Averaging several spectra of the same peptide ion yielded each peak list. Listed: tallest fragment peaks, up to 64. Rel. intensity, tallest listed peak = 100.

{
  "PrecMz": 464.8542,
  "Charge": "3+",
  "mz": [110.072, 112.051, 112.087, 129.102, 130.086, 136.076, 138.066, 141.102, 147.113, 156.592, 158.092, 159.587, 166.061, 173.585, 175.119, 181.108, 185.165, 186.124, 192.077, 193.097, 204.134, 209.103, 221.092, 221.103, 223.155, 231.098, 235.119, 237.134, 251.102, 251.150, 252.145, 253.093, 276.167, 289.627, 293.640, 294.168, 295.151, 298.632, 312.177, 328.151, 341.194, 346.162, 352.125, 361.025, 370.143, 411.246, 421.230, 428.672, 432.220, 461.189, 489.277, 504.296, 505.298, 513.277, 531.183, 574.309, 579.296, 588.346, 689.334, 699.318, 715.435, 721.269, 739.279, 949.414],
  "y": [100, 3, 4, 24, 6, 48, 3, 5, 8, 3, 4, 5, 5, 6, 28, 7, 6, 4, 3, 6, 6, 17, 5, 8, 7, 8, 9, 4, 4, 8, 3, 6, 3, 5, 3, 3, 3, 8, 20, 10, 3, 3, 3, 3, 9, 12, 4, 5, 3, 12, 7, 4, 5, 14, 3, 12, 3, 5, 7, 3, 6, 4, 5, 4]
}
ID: HAHDY[Phospho]DYVHR - likely; else HAHDYDY[Phospho]VHR - long shot
Identified fragments (best match): 175.119 -> y1, 312.177 -> y2, 156.592 -> y2^2+, 411.246 -> y3, 574.309 -> y4, 689.334 -> y5, 209.103 -> b2, 346.162 -> b3, 173.585 -> b3^2+, 461.189 -> b4, 231.098 -> b4^2+, 158.092 -> y1-NH3, 294.168 -> y2-H2O, 295.151 -> y2-NH3, 328.151 -> b3-H2O, 181.108 -> a2, 237.134 -> internal-VH, 253.093 -> internal-HD, 110.072 -> immonium H, 112.087 -> immonium R-NH3, 136.076 -> immonium Y

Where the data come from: The sample is from Escherichia coli. Precursors were fragmented using HCD.